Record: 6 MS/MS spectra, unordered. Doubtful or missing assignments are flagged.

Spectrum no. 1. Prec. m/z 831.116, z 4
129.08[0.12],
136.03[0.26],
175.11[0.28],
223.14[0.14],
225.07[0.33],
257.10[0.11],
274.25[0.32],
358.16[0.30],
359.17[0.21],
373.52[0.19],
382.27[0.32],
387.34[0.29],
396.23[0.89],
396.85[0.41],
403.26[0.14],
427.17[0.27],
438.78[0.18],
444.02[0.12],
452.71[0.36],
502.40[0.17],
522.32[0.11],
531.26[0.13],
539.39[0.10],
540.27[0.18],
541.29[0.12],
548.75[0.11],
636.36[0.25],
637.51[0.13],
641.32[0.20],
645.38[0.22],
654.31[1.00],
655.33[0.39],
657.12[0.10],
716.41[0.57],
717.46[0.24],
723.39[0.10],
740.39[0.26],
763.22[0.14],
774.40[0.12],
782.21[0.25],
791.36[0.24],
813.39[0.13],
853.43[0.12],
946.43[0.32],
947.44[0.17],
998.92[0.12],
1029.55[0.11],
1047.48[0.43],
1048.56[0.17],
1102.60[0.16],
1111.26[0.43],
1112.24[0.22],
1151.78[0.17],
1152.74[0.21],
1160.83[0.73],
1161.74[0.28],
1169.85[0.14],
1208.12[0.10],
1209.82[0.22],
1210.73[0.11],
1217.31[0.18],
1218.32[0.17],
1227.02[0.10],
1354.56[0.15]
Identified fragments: 136.03 -> imm. Y, 175.11 -> y1, 225.07 -> b2, 274.25 -> y2, 396.23 -> b7 2+, 403.26 -> y3, 427.17 -> b4, 452.71 -> b8 2+, 502.40 -> b9 2+, 522.32 -> b5-H2O, 531.26 -> y4, 540.27 -> b5, 636.36 -> b6-H2O or b12-H2O 2+, 645.38 -> y5, 654.31 -> b6, 655.33 -> b6 13C, 716.41 -> y6, 717.46 -> y6 13C, 723.39 -> b13 2+, 791.36 -> b7, 813.39 -> y7-H2O, 946.43 -> y8, 947.44 -> y8 13C, 1029.55 -> y9-H2O or y28-H3PO4 3+, 1047.48 -> y9, 1048.56 -> y9 13C, 1111.26 -> y20-H3PO4 2+, 1160.83 -> y21-H3PO4 2+, 1209.82 -> y21 2+, 1217.31 -> y22-H3PO4 2+, 1354.56 -> y12
Peptide candidates: {"HSSDINHLVTQGRES[Phospho]PEGSYTDDANQEVR": "90%", "HSSDINHLVTQGRESPEGS[Phospho]YTDDANQEVR": "5%"}
Protein match: Formin-binding protein 1-like (Fnbp1l, Q8K012)
Taxon: Mus musculus

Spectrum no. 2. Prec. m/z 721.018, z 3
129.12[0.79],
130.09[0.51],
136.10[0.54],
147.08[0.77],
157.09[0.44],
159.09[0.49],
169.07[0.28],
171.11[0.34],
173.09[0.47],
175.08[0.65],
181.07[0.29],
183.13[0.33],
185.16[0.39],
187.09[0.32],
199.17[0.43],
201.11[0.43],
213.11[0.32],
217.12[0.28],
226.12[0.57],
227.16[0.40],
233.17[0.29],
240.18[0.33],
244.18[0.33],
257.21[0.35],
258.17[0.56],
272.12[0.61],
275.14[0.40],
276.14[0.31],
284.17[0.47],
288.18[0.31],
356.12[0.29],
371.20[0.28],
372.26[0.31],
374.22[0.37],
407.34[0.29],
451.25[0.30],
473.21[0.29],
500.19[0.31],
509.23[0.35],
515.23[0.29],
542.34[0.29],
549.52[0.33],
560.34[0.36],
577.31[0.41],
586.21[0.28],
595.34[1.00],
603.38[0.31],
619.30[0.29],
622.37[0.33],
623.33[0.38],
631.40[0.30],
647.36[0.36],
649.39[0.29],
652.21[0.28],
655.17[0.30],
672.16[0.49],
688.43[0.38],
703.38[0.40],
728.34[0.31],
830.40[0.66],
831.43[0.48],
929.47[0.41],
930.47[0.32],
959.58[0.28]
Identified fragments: nothing assigned
Peptide candidates: unknown

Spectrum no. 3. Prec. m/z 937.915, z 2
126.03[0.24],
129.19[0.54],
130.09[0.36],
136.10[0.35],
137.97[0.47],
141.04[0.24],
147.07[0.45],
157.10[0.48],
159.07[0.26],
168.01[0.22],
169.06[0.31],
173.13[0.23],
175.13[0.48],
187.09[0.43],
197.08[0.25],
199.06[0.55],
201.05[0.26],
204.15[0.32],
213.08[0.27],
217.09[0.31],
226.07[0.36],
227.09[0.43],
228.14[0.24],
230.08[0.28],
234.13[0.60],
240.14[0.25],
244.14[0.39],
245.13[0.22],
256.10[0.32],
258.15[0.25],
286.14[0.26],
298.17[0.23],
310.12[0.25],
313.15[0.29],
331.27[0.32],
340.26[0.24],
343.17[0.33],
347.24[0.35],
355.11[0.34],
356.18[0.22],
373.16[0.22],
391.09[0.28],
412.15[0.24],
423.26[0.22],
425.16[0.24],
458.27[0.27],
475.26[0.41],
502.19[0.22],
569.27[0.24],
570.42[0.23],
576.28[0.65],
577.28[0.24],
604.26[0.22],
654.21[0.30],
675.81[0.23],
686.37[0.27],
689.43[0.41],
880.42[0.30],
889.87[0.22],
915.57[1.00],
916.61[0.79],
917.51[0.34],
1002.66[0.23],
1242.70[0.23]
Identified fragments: nothing assigned
Peptide candidates: no peptide assigned

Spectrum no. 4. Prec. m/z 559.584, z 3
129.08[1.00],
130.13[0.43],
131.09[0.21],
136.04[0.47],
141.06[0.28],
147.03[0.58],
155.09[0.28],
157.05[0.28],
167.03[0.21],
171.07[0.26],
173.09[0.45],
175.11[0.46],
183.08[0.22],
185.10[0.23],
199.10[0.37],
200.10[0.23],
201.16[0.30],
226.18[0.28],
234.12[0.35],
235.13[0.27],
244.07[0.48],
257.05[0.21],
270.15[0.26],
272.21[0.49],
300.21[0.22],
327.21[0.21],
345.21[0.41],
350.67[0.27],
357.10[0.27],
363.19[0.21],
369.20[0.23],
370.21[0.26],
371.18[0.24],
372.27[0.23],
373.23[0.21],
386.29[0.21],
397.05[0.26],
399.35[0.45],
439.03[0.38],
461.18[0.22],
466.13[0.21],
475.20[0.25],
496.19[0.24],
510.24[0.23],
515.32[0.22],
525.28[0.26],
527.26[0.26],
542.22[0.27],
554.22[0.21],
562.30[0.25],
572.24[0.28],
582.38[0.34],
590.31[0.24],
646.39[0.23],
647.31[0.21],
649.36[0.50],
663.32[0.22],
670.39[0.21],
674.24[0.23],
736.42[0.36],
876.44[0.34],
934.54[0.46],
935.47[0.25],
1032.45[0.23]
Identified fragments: 129.08 -> y1-H2O, 147.03 -> y1, 183.08 -> b2-NH3, 234.12 -> y2, 270.15 -> b3-NH3, 370.21 -> b4-H2O, 475.20 -> y4, 527.26 -> prec-H3PO4 3+, 562.30 -> y5, 572.24 -> b6-H2O, 590.31 -> b6, 649.36 -> y6, 736.42 -> y7
Peptide candidates: {"AQSTDSLGT[Phospho]SSSLQSK": "65%", "AQSTDS[Phospho]LGTSSSLQSK": "15%", "AQST[Phospho]DSLGTSSSLQSK": "5%", "AQS[Phospho]TDSLGTSSSLQSK": "5%"}
Protein match: Rab GTPase-binding effector protein 1 (Rabep1, O35551)
Taxon: Mus musculus

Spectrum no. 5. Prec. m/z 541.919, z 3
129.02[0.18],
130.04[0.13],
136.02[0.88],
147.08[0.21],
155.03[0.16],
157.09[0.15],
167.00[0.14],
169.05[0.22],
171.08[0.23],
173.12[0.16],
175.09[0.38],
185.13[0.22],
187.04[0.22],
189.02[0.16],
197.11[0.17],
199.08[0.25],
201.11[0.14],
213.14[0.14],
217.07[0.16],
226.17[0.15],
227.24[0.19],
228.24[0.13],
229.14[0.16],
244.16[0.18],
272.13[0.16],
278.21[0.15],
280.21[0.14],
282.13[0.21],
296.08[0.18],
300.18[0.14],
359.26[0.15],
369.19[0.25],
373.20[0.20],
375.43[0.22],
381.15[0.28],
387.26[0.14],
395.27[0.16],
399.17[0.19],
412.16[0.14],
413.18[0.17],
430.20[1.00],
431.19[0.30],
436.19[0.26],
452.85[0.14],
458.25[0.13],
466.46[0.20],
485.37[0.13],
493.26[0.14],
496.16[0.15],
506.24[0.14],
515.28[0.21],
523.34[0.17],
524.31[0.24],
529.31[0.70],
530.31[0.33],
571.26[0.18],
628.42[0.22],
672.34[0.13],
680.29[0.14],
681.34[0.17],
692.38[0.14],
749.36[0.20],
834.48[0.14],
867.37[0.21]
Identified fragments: 136.02 -> imm. Y, 157.09 -> y1-H2O, 171.08 -> a2, 175.09 -> y1, 199.08 -> b2, 272.13 -> a3, 282.13 -> b3-H2O, 300.18 -> b3, 373.20 -> y3, 375.43 -> y7 2+, 399.17 -> b4, 412.16 -> y4-H2O, 413.18 -> y4-NH3, 430.20 -> y4, 431.19 -> y4 13C, 496.16 -> b5, 529.31 -> y5, 530.31 -> y5 13C, 680.29 -> b7-H3PO4, 692.38 -> y6, 749.36 -> y7
Peptide candidates: {"TPTVPDS[Phospho]PGYVGPTR": "98%"}
Protein match: Protein MTSS 2 (Mtss2, Q6P9S0)
Taxon: Mus musculus

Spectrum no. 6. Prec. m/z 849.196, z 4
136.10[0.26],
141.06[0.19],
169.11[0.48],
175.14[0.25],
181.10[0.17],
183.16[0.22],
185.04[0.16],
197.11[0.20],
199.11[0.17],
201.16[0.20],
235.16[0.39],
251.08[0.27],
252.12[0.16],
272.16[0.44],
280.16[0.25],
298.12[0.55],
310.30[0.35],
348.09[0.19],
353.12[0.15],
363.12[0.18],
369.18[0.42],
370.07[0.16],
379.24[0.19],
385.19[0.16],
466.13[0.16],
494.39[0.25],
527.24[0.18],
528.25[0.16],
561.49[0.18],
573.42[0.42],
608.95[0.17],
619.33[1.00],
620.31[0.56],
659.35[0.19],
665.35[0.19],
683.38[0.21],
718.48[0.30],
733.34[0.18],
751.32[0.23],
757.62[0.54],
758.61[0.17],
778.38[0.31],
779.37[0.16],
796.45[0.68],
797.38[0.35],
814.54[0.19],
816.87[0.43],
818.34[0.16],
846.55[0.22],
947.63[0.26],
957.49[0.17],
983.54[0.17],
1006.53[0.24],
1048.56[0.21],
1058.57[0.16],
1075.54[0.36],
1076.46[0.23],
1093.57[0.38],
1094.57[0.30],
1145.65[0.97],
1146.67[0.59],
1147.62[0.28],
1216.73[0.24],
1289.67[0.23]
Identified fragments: 136.10 -> imm. Y, 175.14 -> y1, 235.16 -> b2, 272.16 -> y2, 310.30 -> y5 2+, 385.19 -> y3, 573.42 -> y10 2+, 608.95 -> y11 2+ or y17 3+, 619.33 -> y5, 665.35 -> b6-H2O, 683.38 -> b6, 718.48 -> y6, 757.62 -> y14 2+, 778.38 -> b7-H2O, 779.37 -> b7-H2O 13C, 796.45 -> b7, 797.38 -> b7 13C, 846.55 -> y7, 947.63 -> y8, 1006.53 -> b9, 1048.56 -> y9, 1075.54 -> b10-H2O, 1076.46 -> b10-H2O 13C, 1093.57 -> b10, 1094.57 -> b10 13C, 1145.65 -> y10, 1146.67 -> y10 13C, 1216.73 -> y11, 1289.67 -> b12
Peptide candidates: {"HPPSYTLPLSPVLS[Phospho]PTLPAEAPTTQVPHLPR": "85%", "HPPSYTLPLSPVLSPT[Phospho]LPAEAPTTQVPHLPR": "15%"}
Protein match: mRNA-decapping enzyme 1A (Dcp1a, Q91YD3)
Taxon: Mus musculus

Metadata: organism=Mus musculus. Spectra were acquired on Orbitrap Fusion Lumos. MS2 resolution: low (0.5 m/z tolerance).